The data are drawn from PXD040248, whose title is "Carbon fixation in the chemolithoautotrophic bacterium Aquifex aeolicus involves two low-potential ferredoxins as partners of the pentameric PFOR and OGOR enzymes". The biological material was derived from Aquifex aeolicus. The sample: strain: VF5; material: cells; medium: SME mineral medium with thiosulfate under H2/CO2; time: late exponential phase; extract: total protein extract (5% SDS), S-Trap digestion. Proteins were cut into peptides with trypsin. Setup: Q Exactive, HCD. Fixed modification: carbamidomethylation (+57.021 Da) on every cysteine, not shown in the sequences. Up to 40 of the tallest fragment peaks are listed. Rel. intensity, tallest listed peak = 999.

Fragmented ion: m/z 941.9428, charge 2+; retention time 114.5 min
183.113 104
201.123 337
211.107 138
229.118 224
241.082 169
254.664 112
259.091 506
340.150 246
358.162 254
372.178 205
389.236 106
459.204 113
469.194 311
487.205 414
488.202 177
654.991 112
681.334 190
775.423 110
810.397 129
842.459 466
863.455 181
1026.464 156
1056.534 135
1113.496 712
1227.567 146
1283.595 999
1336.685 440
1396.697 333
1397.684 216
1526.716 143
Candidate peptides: {"EVEEIGISSEEYEELK": 0.99}
Modifications: none; Formula: C81H127N17O34; Theoretical neutral mass: 1881.8731 Da; Explained intensity: 69%; Bond coverage: 9 of 15; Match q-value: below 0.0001; From protein: DNA repair protein RecN (recN, O66834); Taxon: Aquifex aeolicus
What each peak is: 1283.60 is y11 | 1113.50 is y9 | 259.09 is EE internal | 487.21 is b4 | 201.12 is a2 | 1396.70 is y12 | 469.19 is b4-H2O | 358.16 is b3 | 340.15 is b3-H2O | 229.12 is b2 | 372.18 is EEI internal | 681.33 is y5 | 241.08 is EE-H2O internal | 1026.46 is y8 | 211.11 is b2-H2O | 810.40 is y6 | 389.24 is y3